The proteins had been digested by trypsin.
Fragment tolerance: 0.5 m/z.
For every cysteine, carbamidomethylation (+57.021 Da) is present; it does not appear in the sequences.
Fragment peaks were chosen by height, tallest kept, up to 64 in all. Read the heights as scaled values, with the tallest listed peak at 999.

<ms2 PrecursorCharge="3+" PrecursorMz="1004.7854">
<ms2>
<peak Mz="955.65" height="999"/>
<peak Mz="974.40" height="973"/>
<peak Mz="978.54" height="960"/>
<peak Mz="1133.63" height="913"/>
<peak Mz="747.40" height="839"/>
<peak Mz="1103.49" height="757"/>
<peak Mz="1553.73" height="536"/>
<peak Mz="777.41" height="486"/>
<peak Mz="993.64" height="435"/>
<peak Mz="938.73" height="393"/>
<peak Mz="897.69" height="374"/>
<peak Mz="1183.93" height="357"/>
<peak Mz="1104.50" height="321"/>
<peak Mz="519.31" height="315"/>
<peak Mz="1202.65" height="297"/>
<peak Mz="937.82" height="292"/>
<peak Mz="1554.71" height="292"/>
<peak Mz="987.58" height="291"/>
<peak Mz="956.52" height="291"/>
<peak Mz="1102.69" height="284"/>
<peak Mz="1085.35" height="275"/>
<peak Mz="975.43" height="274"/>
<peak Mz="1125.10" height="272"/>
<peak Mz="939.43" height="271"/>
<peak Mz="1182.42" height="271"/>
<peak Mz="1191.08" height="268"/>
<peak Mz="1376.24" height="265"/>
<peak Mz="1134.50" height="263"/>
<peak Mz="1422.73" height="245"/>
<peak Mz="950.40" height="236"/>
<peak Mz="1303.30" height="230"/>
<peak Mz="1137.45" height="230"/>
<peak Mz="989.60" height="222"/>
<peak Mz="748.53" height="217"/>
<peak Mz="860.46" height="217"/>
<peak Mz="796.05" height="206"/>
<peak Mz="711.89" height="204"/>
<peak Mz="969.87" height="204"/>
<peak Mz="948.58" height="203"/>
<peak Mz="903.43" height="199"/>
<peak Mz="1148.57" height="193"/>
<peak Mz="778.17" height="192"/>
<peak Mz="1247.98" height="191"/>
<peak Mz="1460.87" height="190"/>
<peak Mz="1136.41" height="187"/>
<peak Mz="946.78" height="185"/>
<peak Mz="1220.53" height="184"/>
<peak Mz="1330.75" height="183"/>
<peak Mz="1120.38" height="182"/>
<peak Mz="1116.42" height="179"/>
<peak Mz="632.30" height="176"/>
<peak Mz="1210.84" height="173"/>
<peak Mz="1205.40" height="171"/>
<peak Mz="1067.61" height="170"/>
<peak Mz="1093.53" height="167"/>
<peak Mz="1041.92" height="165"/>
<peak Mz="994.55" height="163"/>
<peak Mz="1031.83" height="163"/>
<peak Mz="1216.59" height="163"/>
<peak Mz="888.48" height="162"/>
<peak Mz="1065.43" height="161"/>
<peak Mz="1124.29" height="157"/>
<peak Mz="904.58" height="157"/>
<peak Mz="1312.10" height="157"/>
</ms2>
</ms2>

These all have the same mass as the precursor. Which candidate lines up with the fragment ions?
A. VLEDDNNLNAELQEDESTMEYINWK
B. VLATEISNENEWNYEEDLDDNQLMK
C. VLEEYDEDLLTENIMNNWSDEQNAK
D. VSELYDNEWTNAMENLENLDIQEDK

D, sequence VSELYDNEWTNAMENLENLDIQEDK. b and y ions that find a matching peak: 1 for A, 3 for B, 4 for C and 17 for D.

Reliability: probable
Alternatives: VSELYDNEWTNAMENLENIDIQEDK (outside chance)
Assignments (first sequence): 519.31 is y4; 632.30 is y5; 711.89 is b12 2+; 747.40 is y6; 748.53 is y6 isotope; 777.41 is b13 2+; 796.05 is y13 2+; 860.46 is y7; 888.48 is y15 2+; 938.73 is y16 2+; 950.40 is b8; 955.65 is b16 2+; 974.40 is y8; 975.43 is y8 isotope; 1103.49 is y9; 1104.50 is y9 isotope; 1133.63 is b19 2+; 1136.41 is b9; 1191.08 is b20 2+; 1216.59 is y10; 1220.53 is b10-NH3; 1330.75 is y11; 1376.24 is b23 2+; 1422.73 is b12; 1553.73 is b13; 1554.71 is b13 isotope